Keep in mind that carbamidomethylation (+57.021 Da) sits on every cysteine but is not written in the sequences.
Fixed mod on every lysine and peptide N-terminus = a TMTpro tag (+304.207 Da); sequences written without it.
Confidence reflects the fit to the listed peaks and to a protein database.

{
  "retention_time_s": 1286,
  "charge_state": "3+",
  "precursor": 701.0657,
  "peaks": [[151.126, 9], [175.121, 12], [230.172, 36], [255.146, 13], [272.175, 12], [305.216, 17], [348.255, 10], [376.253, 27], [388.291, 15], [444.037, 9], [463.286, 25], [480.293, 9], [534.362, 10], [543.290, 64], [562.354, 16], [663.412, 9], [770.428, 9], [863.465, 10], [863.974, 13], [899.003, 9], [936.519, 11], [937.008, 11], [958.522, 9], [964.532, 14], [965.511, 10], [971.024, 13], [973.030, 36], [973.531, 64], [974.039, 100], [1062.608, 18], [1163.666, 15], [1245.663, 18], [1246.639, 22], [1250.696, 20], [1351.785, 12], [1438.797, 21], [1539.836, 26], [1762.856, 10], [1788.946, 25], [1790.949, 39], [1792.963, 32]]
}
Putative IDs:
- ASVTSTSTSKPSSPR	very high, 99%
Calculated mass: 2100.1672 Da
Error: +3.8 ppm
Matched intensity: 40%
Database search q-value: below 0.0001
Protein: ubiquitinyl hydrolase 1 (Usp31, E9Q6Y8)
Position in protein: 1160-1174
Taxon: Mus musculus
Neutral mass: 2100.175 Da
Order not shown by the fragments: S5-T6, S9-K10, P11-S13
Interpreted peaks:
  543.290 y5
  376.253 b1
  1539.836 y12
  463.286 b2
  1438.797 y11
  1250.696 y9
  1062.608 y7
  305.216 whole tag
  562.354 b3
  1163.666 y8
  863.974 y14++ isotope
  255.146 y2-NH3
  272.175 y2
  175.121 y1
  348.255 a1
  863.465 y14++
  534.362 a3
  663.412 b4
  770.428 y12++

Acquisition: Origin (species): Mus musculus. Sample details: material: medial prefrontal cortex. Protease: trypsin. The instrument used was Orbitrap Fusion Lumos.